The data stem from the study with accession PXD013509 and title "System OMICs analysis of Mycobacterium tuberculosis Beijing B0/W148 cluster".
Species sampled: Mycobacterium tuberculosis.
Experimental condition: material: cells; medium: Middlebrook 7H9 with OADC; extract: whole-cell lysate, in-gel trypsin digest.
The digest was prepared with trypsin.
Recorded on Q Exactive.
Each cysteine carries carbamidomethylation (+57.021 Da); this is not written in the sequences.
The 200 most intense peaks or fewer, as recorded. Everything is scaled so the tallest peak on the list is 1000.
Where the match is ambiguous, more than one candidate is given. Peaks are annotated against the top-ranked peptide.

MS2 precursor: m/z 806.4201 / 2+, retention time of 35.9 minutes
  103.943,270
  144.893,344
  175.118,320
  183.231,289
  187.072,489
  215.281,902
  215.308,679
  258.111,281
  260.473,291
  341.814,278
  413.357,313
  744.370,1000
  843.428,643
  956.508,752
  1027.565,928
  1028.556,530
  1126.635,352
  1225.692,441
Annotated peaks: y1 = 175.118; internal-GE = 187.072; b3 = 258.111; y8 = 744.370; y9 = 843.428; y10 = 956.508; y11 = 1027.565; y12 = 1126.635; y13 = 1225.692
Best hit: EAGEVVAIVPAAGSGER
ID confidence: 0.99
Modified residues: none
Monoisotopic mass: 1610.8264 Da
Mass error: -0.5 ppm
Explained intensity: 57%
Cleavages seen: 8 of 16
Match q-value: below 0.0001
Protein's organism: Mycobacterium tuberculosis
Neutral mass: 1610.826 Da